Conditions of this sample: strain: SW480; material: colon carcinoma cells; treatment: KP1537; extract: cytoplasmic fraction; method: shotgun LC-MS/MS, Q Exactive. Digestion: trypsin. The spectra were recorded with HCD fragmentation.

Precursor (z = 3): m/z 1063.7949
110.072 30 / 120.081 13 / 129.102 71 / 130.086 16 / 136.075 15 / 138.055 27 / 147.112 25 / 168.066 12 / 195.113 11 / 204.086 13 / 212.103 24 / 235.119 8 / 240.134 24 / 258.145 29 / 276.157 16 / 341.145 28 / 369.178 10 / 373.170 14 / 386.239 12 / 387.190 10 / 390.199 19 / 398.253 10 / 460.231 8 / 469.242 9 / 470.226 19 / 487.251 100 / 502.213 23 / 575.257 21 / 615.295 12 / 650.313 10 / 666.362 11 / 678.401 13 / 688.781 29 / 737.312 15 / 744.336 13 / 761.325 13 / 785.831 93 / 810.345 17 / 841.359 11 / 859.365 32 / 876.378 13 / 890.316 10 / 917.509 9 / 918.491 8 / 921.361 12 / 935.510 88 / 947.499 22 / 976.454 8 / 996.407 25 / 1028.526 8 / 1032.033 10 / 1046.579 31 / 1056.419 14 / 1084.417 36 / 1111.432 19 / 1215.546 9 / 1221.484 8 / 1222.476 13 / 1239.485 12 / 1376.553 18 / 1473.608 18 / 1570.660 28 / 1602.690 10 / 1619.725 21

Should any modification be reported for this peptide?
Yes, it has deamidation on N19 and carbamidomethylation on C22.

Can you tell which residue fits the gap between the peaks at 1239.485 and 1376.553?
Between the peaks lies a gap of 137.068, matching histidine (H), for which the residue mass is 137.059.

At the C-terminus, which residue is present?
That is lysine (K).

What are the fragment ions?
y4 487.251
y13++ 785.831
y1-H2O 129.102
b7 859.365
immonium H 110.072
y11++ 688.781
b2 258.145
int. PNE 341.145
y13 1570.660
y8 996.407
y1 147.112
int. PN 212.103
b2-H2O 240.134
b4 502.213
b14 1619.725
int. PPHQN[Deamidated] 575.257
y4-NH3 470.226
y9 1111.432
y3 390.199
y12 1473.608
y11 1376.553
y6 810.345
y1-NH3 130.086
y2 276.157
immonium Y 136.075
y12++ 737.312
y3-NH3 373.170
b6 744.336
y10-NH3 1222.476
immonium F 120.081
b5 615.295
y10 1239.485
b7-H2O 841.359
int. PP 195.113
b3 387.190
y5 650.313
b3-H2O 369.178
b14-NH3 1602.690
b10 1215.546
y4-H2O 469.242
int. PPHQ 460.231
y4-H2O++ 235.119
y10-H2O 1221.484

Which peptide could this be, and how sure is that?
KEEDLEDKNNFGAEPPHQN[Deamidated]GEC[Carbamidomethyl]YPNEK (confidence 0.99)

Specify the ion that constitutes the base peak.
Identity of m/z 487.251: y4 - the last 4 residues (PNEK), charge 1+.